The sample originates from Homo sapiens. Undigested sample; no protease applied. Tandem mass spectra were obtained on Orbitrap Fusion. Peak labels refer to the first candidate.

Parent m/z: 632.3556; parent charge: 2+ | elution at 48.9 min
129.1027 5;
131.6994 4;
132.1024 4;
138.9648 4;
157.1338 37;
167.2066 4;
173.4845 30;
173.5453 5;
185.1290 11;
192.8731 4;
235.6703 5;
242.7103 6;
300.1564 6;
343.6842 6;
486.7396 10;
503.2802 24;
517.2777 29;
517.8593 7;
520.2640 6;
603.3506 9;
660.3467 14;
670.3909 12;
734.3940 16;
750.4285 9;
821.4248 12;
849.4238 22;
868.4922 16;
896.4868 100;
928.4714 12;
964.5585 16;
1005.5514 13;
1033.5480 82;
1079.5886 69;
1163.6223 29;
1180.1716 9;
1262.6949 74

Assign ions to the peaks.
y1 +L	132.10
y6	750.43
y8 +TI	964.56
y9 +D	1079.59
b2 +AL	185.13
b3 +D	300.16
b6 +TIR	670.39
b8 +PE	896.49
b9 +H	1033.55
b9++	517.28
a2	157.13
a8	868.49
a9	1005.55
int RPEH	520.26

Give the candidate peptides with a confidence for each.
#1 ALDTIRPEHVL (99%)

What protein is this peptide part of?
Protein unc-119 homolog B (UNC119B, A6NIH7), residues 64 to 74.

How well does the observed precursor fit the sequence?
That is an error of -1.3 ppm, since the calculated m/z is 632.3564.